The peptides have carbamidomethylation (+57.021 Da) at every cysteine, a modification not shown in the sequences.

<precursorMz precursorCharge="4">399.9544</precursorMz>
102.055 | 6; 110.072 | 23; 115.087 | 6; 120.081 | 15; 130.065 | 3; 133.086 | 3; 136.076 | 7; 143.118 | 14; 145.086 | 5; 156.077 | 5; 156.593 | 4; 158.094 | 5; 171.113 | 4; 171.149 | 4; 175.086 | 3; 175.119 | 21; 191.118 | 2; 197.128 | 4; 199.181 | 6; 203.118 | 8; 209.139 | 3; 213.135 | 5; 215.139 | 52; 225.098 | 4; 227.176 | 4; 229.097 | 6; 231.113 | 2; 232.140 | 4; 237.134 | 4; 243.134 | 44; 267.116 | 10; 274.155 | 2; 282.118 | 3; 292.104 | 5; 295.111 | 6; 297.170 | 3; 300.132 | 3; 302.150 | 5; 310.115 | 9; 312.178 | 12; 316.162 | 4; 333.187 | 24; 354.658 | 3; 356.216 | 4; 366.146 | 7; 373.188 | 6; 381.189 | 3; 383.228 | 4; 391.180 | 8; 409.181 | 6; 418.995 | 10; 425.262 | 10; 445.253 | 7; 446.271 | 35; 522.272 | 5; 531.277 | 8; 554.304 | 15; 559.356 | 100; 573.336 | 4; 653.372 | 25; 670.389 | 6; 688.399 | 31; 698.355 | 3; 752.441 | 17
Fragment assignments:
102.055 immonium E
110.072 immonium H
120.081 immonium F
156.593 y2++
158.094 y1-NH3
175.119 y1
213.135 y3++
231.113 b2-CH4SO
267.116 a2
295.111 b2
297.170 y7+++
302.150 b3-CH4SO
310.115 int(GN[Deamidated]H)
312.178 y2
366.146 b3
373.188 b4-CH4SO
409.181 int(VGN[Deamidated]H)
425.262 y3
445.253 y7++
522.272 y9-H2O++
531.277 y9++
554.304 y4
653.372 y5
752.441 y6
Suggested sequence: M[Oxidation]FAAVGN[Deamidated]HVVELHR
Certainty: 0.95
PTMs: oxidation on M1 and deamidation on N7 | Chemical formula: C70H109N21O20S | Theoretical neutral mass: 1595.7878 Da | Share of listed intensity explained: 34% | Residues whose order the peaks leave open: M1-F2, A4-V5, G6-N7

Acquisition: Peptides were produced with trypsin as the protease. Instrument: Q Exactive HF, HCD.